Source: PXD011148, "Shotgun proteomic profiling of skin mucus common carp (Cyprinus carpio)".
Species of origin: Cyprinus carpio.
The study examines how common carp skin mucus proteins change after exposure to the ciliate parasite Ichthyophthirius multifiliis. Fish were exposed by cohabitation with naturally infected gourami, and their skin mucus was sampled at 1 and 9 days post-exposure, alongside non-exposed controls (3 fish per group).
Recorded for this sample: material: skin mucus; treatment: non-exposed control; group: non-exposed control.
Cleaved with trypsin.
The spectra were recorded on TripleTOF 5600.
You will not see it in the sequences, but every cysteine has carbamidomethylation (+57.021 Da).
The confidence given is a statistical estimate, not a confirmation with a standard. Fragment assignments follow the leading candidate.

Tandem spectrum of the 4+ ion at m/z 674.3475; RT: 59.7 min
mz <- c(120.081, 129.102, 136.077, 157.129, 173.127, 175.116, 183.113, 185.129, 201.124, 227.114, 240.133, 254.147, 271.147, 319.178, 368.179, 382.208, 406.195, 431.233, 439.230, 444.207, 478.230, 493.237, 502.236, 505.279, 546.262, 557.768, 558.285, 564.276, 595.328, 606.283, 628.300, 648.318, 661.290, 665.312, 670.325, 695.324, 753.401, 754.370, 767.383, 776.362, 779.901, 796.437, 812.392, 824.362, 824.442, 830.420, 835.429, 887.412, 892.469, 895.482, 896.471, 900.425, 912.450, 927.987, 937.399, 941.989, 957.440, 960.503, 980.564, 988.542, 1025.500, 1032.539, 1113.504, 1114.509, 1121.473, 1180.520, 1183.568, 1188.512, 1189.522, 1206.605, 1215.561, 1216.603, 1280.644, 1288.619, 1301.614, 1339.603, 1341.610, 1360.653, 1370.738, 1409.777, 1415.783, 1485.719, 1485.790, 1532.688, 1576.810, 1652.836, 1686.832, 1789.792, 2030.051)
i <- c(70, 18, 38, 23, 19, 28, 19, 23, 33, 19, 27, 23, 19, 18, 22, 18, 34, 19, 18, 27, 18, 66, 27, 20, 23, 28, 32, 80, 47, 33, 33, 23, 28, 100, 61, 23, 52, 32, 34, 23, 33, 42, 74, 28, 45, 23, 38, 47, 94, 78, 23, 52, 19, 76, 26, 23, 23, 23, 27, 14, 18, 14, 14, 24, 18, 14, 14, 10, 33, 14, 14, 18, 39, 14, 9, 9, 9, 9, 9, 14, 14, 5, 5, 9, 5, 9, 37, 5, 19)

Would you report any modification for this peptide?
No modification to report.

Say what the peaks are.
- 175.116: y1
- 319.178: y3
- 493.237: y5
- 564.276: y6
- 665.312: y7
- 812.392: y8
- 1025.500: y10
- 1686.832: y15
- 271.147: b3
- 136.077: b3²⁺
- 595.328: b6
- 753.401: b8
- 824.442: b9
- 895.482: b10
- 835.429: b16²⁺
- 892.469: b17²⁺
- 941.989: b18²⁺
- 2030.051: b19
- 546.262: y6-H2O
- 439.230: b10-H2O²⁺
- 1652.836: b16-NH3
- 796.437: a9
- 120.081: immonium F

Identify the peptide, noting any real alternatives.
GGRPLNTGAALQYVRDNVFTASSGSR (0.99)

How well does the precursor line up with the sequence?
Error in ppm: -0.9 (calculated m/z 674.3481).

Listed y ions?
y1, y3, y5, y6, y7, y8, y10 and y15.

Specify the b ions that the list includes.
b3, b6, b8, b9, b10, b16, b17, b18 and b19.

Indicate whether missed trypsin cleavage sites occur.
The number of missed sites is 1: after R15.